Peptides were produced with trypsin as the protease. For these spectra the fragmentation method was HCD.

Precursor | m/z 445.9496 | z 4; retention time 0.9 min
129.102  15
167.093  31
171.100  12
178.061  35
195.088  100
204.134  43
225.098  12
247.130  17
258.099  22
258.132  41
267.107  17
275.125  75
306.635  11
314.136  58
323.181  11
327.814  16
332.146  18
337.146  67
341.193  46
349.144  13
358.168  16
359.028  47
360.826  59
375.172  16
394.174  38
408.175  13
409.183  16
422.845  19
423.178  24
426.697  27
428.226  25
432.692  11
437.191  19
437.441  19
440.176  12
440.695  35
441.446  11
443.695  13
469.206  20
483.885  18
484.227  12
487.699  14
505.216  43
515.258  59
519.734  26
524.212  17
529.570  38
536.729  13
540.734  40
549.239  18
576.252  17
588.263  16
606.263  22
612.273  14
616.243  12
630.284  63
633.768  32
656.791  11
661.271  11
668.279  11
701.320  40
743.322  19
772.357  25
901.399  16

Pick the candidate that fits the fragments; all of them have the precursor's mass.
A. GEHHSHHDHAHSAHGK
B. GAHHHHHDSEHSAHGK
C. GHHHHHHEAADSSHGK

Choice C, GHHHHHHEAADSSHGK. Matched b and y ions: 4 for A, 5 for B and 28 for C.

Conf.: 0.99
Interpreted peaks:
  129.102 y1-H2O
  167.093 a2
  171.100 y3^2+
  195.088 b2
  204.134 y2
  225.098 int SH
  247.130 int HH-CO
  258.132 y5^2+
  267.107 int HE
  275.125 int HH
  314.136 b3-H2O
  323.181 y3-H2O
  332.146 b3
  337.146 b8^3+
  341.193 y3
  360.826 b9^3+
  409.183 int HEAA
  422.845 b11^3+
  423.178 b11^3+ iso1
  428.226 y4
  440.695 b7^2+
  441.446 precursor-H2O^4+
  469.206 b4
  483.885 y13^3+
  505.216 b8^2+
  515.258 y5
  519.734 y10^2+
  529.570 y14^3+
  540.734 b9^2+
  549.239 int HHHH
  576.252 b10^2+
  588.263 y11^2+
  606.263 b5
  612.273 y6-H2O
  630.284 y6
  633.768 b11^2+
  656.791 y12^2+
  668.279 b12-H2O^2+
  701.320 y7
  743.322 b6
  772.357 y8
  901.399 y9